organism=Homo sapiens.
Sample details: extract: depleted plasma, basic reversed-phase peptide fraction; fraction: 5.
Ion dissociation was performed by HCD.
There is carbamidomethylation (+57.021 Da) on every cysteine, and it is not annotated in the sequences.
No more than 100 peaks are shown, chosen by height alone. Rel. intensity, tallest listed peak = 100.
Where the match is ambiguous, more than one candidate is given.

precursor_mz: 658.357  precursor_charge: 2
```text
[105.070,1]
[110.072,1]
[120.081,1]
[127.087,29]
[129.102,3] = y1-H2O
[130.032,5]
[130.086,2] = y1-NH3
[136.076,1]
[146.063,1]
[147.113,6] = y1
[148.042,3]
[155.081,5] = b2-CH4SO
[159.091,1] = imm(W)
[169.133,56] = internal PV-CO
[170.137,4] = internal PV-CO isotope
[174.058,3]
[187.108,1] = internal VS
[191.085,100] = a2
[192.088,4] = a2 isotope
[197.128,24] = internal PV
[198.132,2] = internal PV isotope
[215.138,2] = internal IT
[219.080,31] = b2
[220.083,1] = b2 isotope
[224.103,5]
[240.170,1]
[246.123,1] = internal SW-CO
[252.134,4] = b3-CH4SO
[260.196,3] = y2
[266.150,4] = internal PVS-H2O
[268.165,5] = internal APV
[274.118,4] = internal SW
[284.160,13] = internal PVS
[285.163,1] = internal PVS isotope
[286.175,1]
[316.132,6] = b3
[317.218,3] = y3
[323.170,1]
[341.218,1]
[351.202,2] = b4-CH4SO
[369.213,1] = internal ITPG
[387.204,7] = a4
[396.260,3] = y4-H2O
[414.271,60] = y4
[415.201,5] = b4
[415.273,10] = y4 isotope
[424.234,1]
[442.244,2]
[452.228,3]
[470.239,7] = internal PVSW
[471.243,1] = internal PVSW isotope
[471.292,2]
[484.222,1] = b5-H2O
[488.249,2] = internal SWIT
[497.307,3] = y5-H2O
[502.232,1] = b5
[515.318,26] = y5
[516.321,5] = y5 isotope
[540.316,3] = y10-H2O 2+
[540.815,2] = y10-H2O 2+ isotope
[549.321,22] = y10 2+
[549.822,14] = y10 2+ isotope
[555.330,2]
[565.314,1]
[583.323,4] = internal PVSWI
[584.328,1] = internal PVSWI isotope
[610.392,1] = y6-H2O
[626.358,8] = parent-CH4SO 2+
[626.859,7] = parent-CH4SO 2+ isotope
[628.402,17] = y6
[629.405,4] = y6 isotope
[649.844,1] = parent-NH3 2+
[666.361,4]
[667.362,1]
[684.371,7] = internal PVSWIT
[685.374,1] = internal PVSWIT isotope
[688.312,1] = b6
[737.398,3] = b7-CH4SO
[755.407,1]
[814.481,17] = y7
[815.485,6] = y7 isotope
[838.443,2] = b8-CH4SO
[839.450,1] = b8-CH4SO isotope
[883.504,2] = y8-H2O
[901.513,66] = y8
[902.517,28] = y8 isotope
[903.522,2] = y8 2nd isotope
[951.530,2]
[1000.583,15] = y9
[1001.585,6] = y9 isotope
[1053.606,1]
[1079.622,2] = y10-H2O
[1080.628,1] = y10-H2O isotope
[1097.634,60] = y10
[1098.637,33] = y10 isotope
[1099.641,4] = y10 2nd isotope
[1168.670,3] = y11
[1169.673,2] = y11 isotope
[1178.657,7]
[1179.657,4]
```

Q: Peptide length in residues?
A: A total of 12 residues.

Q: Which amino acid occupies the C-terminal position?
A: Lysine, K.

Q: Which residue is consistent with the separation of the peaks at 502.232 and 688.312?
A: With a residue mass of 186.079, tryptophan (W) matches the gap of 186.080.

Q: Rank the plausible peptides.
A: M(ox)APVSWITPGLK (near certain, 99%)

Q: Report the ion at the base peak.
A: m/z 191.085 is due to a2, that is, the first 2 residues (MA), charge 1+, minus CO.

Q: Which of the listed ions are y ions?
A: y1, y2, y3, y4, y5, y6, y7, y8, y9, y10 and y11.